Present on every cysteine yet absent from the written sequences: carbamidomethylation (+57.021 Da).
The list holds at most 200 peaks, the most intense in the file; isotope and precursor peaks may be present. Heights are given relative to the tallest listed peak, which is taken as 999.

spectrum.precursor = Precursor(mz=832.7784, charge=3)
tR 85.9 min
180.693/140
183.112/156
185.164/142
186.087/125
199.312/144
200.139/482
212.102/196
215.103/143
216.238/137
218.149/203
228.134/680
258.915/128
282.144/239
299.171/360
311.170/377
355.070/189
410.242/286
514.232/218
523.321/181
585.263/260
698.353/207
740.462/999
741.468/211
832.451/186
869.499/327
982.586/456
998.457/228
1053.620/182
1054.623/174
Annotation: 740.462 -> y7 | 228.134 -> b2 | 200.139 -> a2 | 982.586 -> y9 | 311.170 -> internal PNV | 299.171 -> b3 | 869.499 -> y8 | 585.263 -> internal PTWEA | 282.144 -> b3-NH3 | 741.468 -> y7 13C | 218.149 -> y2 | 212.102 -> internal PN | 1053.620 -> y10 | 523.321 -> internal PNVVI | 1054.623 -> y10 13C | 186.087 -> internal AN
Suggested sequence: NLAPTWEALANDFALEPNVVIAK - 0.90
Error: +2.9 ppm
Bond coverage: 7 of 22
Protein match: protein disulfide-isomerase (ASPBRDRAFT_58245, A0A1L9U943)
Location: 174-196
Protein's organism: Aspergillus brasiliensis

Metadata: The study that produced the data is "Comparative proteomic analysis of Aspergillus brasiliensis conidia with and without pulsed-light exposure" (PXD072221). The sample was sourced from Aspergillus brasiliensis CBS 101740. Experimental condition: strain: CBS 101740; material: conidia; treatment: pulsed light; dose: 1.24 J/cm2. Proteolysis: trypsin. Source instrument: Q Exactive HF.